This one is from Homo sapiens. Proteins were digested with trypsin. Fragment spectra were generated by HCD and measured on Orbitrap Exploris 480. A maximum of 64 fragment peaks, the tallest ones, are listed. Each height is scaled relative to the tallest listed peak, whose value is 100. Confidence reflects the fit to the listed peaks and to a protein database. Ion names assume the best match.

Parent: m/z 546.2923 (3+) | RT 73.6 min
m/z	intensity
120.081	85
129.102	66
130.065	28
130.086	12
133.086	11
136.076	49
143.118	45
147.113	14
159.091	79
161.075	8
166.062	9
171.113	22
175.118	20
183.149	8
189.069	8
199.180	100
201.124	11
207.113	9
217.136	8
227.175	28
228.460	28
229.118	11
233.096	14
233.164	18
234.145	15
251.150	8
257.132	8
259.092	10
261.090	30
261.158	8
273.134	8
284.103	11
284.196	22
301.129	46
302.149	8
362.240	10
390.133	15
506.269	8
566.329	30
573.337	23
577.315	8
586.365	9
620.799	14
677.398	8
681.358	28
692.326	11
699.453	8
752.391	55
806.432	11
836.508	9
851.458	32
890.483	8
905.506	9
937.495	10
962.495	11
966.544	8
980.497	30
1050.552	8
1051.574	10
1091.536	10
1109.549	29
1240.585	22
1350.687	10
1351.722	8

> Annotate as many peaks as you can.
147.113: y1+
234.145: y2+
362.240: y3+
566.329: y5+
681.358: y6+
752.391: y7+
851.458: y8+
980.497: y9+
1109.549: y10+
1240.585: y11+
620.799: y11++
227.175: b2+
284.196: b3+
129.102: y1-H2O+
130.086: y1-NH3+
962.495: y9-H2O+
1091.536: y10-H2O+
199.180: a2+
143.118: internal-IG-CO
171.113: internal-IG
201.124: internal-EV-CO
229.118: internal-EV
233.096: internal-ME-CO
259.092: internal-EE
261.090: internal-ME
390.133: internal-MEE
120.081: Imm-F

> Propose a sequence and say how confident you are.
1. IIGIMEEVADGFKSK | 99%

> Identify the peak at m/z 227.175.
The signal at m/z 227.175 corresponds to b2+, namely the first 2 residues (II), charge 1+.

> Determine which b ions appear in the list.
b2 and b3.